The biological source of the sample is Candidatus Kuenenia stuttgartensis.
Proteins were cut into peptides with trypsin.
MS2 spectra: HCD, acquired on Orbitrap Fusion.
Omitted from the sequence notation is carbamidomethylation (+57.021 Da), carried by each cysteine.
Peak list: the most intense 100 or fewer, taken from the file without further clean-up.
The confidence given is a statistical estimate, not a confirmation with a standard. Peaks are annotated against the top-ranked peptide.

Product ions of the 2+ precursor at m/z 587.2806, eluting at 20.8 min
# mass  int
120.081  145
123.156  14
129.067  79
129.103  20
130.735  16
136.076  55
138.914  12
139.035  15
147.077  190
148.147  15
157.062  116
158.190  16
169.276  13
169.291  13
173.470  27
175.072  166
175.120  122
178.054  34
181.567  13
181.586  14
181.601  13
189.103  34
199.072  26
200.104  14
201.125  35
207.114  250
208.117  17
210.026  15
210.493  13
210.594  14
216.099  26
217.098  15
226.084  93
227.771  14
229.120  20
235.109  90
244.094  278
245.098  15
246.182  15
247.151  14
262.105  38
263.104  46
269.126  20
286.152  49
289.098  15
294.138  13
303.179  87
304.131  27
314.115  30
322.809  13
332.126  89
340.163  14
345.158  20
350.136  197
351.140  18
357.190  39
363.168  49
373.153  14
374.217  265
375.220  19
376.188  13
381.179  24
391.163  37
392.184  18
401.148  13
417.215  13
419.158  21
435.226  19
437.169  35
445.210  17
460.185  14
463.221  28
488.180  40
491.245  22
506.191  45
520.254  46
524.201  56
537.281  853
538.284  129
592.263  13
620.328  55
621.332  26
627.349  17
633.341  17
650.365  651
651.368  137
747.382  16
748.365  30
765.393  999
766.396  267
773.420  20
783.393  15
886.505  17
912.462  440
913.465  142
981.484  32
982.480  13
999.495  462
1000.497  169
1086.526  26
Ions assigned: {"765.393": "y6", "537.281": "y4", "650.365": "y5", "999.495": "y8", "912.462": "y7", "244.094": "b3-H2O", "766.396": "y6 iso1", "374.217": "y3", "207.114": "int. SF-CO", "350.136": "int. SFD", "147.077": "a2", "1000.497": "y8 iso1", "175.072": "b2", "120.081": "Imm-F", "913.465": "y7 iso1", "651.368": "y5 iso1", "538.284": "y4 iso1", "175.120": "y1", "157.062": "b2-H2O", "235.109": "int. SF", "332.126": "int. SFD-H2O", "303.179": "y2", "524.201": "b5", "136.076": "Imm-Y", "363.168": "int. YAQ", "286.152": "y2-NH3", "263.104": "int. FD", "520.254": "y4-NH3", "506.191": "b5-H2O", "357.190": "y3-NH3", "262.105": "b3", "391.163": "b4-H2O", "437.169": "int. SSFD", "201.125": "int. DI-CO", "981.484": "y8-H2O", "748.365": "y6-NH3", "463.221": "int. SFDI", "1086.526": "y9", "491.245": "y8-H2O^2", "229.120": "int. DI", "375.220": "y3 iso1", "392.184": "int. DIY", "351.140": "int. SFD iso1", "633.341": "y5-NH3", "208.117": "int. SF-CO iso1", "747.382": "y6-H2O", "217.098": "int. SF-H2O", "245.098": "b3-H2O iso1", "200.104": "int. AQ", "376.188": "int. FDI", "982.480": "y8-H2O iso1"}
Best hit: SSSFDIYAQR
Confidence: very high, 99%
Chemical formula: C51H76N14O18 | Share of listed intensity explained: 87% | Order not shown by the fragments: none